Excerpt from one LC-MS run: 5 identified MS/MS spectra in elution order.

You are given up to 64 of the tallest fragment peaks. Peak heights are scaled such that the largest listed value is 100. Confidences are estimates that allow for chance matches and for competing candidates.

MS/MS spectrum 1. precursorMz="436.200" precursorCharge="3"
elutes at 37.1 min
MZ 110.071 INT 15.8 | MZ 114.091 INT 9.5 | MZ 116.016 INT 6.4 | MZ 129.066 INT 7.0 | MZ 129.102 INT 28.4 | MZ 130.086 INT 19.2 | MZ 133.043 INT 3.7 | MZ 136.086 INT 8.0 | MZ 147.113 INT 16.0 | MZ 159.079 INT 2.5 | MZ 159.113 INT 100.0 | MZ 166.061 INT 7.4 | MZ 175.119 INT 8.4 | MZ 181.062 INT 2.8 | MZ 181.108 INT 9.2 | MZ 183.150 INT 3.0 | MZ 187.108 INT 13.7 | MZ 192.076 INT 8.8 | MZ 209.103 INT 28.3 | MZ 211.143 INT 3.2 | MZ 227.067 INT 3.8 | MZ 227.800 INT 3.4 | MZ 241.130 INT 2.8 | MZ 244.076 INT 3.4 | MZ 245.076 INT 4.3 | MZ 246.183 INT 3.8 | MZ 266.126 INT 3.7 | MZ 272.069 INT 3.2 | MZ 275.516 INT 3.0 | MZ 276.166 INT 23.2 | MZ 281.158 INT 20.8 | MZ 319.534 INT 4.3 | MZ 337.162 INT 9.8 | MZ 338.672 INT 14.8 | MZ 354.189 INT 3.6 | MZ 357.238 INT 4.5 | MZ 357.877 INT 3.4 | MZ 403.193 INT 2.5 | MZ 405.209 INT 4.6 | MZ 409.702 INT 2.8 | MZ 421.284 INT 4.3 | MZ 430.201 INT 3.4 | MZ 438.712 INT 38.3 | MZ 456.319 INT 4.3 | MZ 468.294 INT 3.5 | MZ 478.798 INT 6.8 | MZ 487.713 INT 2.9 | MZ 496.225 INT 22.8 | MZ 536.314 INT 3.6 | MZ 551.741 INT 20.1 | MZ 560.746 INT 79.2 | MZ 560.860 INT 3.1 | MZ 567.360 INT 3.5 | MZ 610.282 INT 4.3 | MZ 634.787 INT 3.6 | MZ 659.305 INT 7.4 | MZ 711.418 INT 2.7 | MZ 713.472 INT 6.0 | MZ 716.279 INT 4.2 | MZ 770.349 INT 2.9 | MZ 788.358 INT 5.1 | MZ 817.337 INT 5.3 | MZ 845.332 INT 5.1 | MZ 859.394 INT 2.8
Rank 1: SVEDAEDRETR, probability 99%
PTMs: none
Chemical formula: C50H83N17O24
Species: Mus musculus
Fragment annotation: y(1) 175.119; y(2) 276.166; y(3) 405.209; y(4)²⁺ 281.158; y(5)²⁺ 338.672; y(6)²⁺ 403.193; y(7)²⁺ 438.712; y(8)²⁺ 496.225; y(9)²⁺ 560.746; y(10)²⁺ 610.282; b(2) 187.108; y(5)-NH3 659.305; y(6)-NH3 788.358; y(7)-NH3 859.394; y(8)-NH3²⁺ 487.713; y(9)-H2O²⁺ 551.741; a(2) 159.113; parent-H2O³⁺ 430.201; int. ED-H2O 227.067; int. ED 245.076

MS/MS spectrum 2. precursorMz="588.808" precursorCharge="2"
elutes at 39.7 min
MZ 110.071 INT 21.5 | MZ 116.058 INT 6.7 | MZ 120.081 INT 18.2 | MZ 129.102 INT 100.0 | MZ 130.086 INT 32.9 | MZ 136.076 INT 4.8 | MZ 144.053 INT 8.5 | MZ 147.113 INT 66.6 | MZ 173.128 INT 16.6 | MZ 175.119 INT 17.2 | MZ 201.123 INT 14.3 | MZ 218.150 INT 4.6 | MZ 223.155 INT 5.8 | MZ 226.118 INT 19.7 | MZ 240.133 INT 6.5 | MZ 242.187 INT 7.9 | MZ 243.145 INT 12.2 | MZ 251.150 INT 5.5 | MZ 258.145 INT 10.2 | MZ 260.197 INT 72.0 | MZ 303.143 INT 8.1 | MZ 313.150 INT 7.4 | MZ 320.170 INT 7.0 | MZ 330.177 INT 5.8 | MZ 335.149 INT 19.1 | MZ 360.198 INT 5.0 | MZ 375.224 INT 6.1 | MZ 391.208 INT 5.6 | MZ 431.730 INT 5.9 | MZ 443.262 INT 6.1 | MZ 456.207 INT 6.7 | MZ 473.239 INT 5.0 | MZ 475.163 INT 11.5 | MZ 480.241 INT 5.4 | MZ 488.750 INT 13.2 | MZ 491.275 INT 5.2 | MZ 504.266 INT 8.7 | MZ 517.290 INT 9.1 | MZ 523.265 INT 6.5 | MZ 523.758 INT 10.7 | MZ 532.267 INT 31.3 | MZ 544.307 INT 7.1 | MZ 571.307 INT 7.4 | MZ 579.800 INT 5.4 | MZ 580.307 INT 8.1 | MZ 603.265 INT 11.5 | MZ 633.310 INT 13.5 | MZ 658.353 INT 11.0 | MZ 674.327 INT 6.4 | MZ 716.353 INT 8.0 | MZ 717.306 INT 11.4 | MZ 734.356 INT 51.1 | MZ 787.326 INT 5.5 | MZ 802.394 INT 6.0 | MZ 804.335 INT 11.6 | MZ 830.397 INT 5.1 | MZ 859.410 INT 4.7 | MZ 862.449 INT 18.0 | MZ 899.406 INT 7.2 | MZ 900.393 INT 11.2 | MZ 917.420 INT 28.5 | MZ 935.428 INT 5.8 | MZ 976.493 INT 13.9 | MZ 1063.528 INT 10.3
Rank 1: LSNKTEEDIK, probability 99%
PTMs: none
Chemical formula: C49H85N13O20
Species: Mus musculus
Fragment annotation: y(1) 147.113; y(2) 260.197; y(3) 375.224; y(4) 504.266; y(5) 633.310; y(6) 734.356; y(7) 862.449; y(7)²⁺ 431.730; y(8) 976.493; y(8)²⁺ 488.750; y(9) 1063.528; y(9)²⁺ 532.267; b(2) 201.123; b(4) 443.262; b(5) 544.307; b(7) 802.394; b(8) 917.420; y(1)-H2O 129.102; y(1)-NH3 130.086; y(2)-H2O 242.187; y(8)-NH3²⁺ 480.241; y(9)-H2O²⁺ 523.265; y(9)-NH3²⁺ 523.758; b(8)-H2O 899.406; b(8)-NH3 900.393; a(2) 173.128; parent-H2O²⁺ 579.800; int. NK 243.145; int. SNK 330.177; int. NKTE 473.239; int. TEED 475.163

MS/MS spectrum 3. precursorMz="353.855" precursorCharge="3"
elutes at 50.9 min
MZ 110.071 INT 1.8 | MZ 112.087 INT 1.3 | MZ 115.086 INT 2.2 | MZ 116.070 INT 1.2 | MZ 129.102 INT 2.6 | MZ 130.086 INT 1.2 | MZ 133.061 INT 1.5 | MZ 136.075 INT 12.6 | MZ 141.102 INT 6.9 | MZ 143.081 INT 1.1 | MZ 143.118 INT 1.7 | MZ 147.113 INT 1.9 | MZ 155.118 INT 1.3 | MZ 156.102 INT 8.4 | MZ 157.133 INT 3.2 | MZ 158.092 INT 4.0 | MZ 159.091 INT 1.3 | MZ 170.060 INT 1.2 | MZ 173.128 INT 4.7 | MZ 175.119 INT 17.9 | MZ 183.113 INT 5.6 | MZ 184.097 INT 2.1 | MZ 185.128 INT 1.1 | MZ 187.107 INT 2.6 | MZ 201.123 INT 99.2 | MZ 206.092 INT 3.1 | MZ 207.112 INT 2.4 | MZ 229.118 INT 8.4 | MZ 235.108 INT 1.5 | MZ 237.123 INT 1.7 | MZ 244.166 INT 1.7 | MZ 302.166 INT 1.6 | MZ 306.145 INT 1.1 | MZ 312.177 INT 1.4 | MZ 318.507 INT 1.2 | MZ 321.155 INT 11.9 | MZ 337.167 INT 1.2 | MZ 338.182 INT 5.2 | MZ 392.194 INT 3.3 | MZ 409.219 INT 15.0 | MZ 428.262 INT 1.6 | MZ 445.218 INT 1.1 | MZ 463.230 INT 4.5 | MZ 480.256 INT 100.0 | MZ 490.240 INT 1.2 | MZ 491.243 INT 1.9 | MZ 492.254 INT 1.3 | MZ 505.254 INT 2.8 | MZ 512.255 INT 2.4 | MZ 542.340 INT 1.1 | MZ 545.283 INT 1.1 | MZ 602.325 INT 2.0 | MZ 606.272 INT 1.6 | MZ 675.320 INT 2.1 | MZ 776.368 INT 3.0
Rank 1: VAITYAEHR, probability 90%
PTMs: none
Chemical formula: C47H74N14O14
Species: Mus musculus
Fragment annotation: y(1) 175.119; y(2) 312.177; y(4) 512.255; y(5) 675.320; y(6) 776.368; y(1)-NH3 158.092; a(2) 143.118; Imm-H 110.071; Imm-R-NH3 112.087; Imm-Y 136.075

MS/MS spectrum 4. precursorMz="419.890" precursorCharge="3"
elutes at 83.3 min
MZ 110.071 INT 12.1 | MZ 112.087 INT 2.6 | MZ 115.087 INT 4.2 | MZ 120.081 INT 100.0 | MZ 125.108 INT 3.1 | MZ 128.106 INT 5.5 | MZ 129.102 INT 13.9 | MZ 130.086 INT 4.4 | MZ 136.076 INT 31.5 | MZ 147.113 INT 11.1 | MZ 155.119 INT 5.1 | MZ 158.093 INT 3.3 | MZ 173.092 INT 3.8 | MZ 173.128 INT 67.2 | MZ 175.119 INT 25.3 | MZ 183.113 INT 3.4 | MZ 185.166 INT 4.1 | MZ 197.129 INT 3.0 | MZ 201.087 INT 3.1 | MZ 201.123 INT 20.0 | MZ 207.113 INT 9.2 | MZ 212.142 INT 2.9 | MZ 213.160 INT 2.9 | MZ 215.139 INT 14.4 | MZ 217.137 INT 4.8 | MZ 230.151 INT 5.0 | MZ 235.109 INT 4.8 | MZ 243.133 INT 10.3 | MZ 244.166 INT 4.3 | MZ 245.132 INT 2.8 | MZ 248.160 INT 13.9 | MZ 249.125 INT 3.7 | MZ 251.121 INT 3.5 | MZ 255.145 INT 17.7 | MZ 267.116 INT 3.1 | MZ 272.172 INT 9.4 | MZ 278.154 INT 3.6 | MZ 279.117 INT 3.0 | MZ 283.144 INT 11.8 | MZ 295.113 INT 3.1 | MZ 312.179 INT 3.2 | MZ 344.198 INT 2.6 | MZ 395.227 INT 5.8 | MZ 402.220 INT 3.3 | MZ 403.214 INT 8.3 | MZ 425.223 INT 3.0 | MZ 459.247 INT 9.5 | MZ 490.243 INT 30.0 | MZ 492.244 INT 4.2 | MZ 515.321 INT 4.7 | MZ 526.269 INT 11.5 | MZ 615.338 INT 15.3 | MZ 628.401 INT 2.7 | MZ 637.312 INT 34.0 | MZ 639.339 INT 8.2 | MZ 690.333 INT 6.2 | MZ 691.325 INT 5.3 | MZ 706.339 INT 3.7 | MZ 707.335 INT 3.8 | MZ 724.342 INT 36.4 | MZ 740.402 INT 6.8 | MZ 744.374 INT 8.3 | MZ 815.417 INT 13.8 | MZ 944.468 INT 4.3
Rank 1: SILEAEGVFHR, probability 99%
PTMs: none
Chemical formula: C56H88N16O17
Species: Mus musculus
Fragment annotation: y(1) 175.119; y(2) 312.179; y(3) 459.247; y(5) 615.338; y(6) 744.374; y(7) 815.417; y(8) 944.468; b(2) 201.123; y(1)-NH3 158.093; b(2)-H2O 183.113; a(2) 173.128; int. EA-CO 173.092; int. EA 201.087; int. LE-CO 215.139; int. LE 243.133; Imm-H 110.071; Imm-R-NH3 112.087; Imm-F 120.081

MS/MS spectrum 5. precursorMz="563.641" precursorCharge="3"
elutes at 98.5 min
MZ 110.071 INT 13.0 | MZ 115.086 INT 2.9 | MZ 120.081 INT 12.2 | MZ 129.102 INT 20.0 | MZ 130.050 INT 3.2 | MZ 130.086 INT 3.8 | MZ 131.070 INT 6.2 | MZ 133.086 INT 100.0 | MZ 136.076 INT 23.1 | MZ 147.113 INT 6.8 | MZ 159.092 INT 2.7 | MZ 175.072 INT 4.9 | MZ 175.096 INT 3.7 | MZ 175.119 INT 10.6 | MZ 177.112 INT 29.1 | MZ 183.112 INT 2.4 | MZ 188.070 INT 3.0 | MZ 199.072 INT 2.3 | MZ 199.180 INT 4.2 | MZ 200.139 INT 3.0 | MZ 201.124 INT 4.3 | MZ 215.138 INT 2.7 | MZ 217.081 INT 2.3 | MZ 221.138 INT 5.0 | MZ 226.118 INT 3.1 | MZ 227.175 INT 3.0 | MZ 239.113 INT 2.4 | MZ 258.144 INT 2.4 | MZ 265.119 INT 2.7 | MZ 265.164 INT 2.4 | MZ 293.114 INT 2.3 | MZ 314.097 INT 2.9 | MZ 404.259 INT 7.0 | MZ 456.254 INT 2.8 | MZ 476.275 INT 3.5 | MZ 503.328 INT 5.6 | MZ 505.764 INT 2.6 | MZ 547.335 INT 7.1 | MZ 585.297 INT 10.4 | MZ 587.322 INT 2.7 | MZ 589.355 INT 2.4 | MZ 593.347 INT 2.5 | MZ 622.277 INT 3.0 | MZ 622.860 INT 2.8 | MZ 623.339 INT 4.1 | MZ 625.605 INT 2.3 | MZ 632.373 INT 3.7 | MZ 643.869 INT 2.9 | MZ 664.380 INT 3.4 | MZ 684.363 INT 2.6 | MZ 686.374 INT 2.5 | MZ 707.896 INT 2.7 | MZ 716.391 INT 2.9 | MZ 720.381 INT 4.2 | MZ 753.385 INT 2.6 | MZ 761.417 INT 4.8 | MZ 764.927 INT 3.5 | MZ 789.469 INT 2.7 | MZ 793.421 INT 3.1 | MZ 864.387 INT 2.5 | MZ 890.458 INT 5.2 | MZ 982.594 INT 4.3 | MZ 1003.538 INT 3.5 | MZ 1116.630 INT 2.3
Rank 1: DSELKLLEEEVTKR, probability 90%
PTMs: none
Chemical formula: C72H125N19O27
Species: Mus musculus
Fragment annotation: y(1) 175.119; y(3) 404.259; y(4) 503.328; y(5) 632.373; y(6) 761.417; y(7) 890.458; y(8) 1003.538; y(9) 1116.630; y(10)²⁺ 622.860; b(6) 686.374; b(3)-H2O 314.097; a(2) 175.072

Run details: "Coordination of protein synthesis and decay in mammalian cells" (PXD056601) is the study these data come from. Sample: Mus musculus. Digestion enzyme: trypsin. The instrument was Orbitrap Exploris 480, and the fragmentation method was HCD.